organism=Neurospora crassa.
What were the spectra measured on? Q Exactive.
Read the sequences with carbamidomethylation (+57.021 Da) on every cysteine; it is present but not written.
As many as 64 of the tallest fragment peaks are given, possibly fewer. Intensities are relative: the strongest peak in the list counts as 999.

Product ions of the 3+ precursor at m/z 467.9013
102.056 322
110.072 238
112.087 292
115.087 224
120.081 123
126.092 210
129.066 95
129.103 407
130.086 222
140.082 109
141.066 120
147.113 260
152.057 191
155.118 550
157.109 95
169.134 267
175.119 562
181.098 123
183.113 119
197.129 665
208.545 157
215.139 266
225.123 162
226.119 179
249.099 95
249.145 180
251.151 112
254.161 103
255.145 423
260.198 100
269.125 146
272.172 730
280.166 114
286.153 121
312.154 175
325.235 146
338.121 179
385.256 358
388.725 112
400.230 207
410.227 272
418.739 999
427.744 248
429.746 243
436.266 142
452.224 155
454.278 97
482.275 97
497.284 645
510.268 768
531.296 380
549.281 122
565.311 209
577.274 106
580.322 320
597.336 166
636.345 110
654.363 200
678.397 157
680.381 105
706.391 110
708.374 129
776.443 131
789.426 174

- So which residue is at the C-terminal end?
  R = arginine.

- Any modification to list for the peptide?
  The answer is yes: phosphorylation on T7.

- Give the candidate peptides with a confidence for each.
  ELERPVT(ph)PQPR (99%)

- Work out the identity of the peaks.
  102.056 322 a_1
110.072 238 unknown
112.087 292 R-NH3 immonium
115.087 224 unknown
120.081 123 unknown
126.092 210 unknown
129.066 95 unknown
129.103 407 unknown
130.086 222 unknown
140.082 109 unknown
141.066 120 unknown
147.113 260 unknown
152.057 191 unknown
155.118 550 unknown
157.109 95 y_1-H2O
169.134 267 unknown
175.119 562 y_1
181.098 123 unknown
183.113 119 unknown
197.129 665 unknown
208.545 157 unknown
215.139 266 a_2
225.123 162 b_2-H2O
226.119 179 unknown
249.099 95 unknown
249.145 180 y_4^2
251.151 112 unknown
254.161 103 y_2-H2O
255.145 423 y_2-NH3
260.198 100 unknown
269.125 146 unknown
272.172 730 y_2
280.166 114 unknown
286.153 121 unknown
312.154 175 unknown
325.235 146 unknown
338.121 179 unknown
385.256 358 unknown
388.725 112 y_7-H3PO4^2
400.230 207 y_3
410.227 272 unknown
418.739 999 unknown
427.744 248 unknown
429.746 243 unknown
436.266 142 unknown
452.224 155 unknown
454.278 97 unknown
482.275 97 int(ERPV)
497.284 645 y_4
510.268 768 b_4-H2O
531.296 380 y_9-H3PO4^2
549.281 122 unknown
565.311 209 unknown
577.274 106 unknown
580.322 320 y_5-H3PO4
597.336 166 unknown
636.345 110 unknown
654.363 200 unknown
678.397 157 unknown
680.381 105 unknown
706.391 110 b_6-H2O
708.374 129 unknown
776.443 131 y_7-H3PO4
789.426 174 unknown

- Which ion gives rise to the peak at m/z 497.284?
  You are looking at y_4 at m/z 497.284, which corresponds to the last 4 residues (PQPR), charge 1+.

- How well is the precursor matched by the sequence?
  Calculated m/z: 467.9011; error: +0.5 ppm.

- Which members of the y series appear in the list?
  y1, y2, y3 and y4.